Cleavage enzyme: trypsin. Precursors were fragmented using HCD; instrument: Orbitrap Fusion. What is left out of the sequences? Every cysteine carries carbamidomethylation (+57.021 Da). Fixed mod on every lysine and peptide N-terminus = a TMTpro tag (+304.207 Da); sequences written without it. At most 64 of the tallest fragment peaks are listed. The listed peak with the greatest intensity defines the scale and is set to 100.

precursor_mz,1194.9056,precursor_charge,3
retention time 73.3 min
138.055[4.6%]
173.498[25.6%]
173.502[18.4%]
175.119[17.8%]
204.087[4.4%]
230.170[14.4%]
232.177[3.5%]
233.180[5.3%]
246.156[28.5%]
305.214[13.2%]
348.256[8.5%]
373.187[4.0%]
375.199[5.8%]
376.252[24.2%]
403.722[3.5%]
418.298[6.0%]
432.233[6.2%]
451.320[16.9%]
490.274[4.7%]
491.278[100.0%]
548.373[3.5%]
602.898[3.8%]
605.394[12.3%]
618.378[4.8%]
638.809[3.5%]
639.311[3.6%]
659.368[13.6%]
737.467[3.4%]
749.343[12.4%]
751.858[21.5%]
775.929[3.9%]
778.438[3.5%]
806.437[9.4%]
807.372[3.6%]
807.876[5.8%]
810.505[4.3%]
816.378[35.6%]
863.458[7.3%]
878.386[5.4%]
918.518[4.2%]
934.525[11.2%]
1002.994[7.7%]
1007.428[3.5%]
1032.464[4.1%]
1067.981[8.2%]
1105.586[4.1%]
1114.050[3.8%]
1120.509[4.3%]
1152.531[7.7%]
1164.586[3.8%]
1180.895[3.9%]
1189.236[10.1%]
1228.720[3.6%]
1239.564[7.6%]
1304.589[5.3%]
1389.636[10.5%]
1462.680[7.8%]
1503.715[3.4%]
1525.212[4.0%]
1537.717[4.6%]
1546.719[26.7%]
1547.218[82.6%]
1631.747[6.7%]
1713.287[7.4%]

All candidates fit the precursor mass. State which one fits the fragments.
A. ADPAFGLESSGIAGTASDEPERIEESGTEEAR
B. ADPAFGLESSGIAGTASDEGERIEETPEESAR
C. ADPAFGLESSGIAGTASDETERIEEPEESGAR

A - ADPAFGLESSGIAGTASDEPERIEESGTEEAR. b and y ion matches: 21 for A, 15 for B and 15 for C.

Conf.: confident
Assigned peaks: y1+ at 175.119 | y2+ at 246.156 | y3+ at 375.199 | y7+ at 749.343 | y8+ at 878.386 | y9+ at 1007.428 | y10+ at 1120.509 | y11++ at 638.809 | y13++ at 751.858 | y14+ at 1631.747 | y14++ at 816.378 | y22++ at 1152.531 | y24++ at 1239.564 | y28++ at 1462.680 | y30++ at 1546.719 | b1+ at 376.252 | b2+ at 491.278 | b4+ at 659.368 | b5+ at 806.437 | b6+ at 863.458 | b8+ at 1105.586 | y14-H2O++ at 807.372 | y30-H2O++ at 1537.717 | a1+ at 348.256 | a5+ at 778.438 | precursor-NH3+++ at 1189.236 | int. PAFG at 373.187 | tag ion at 305.214 | y11++ iso1 at 639.311 | y14-H2O++ iso1 at 807.876 | y30++ iso1 at 1547.218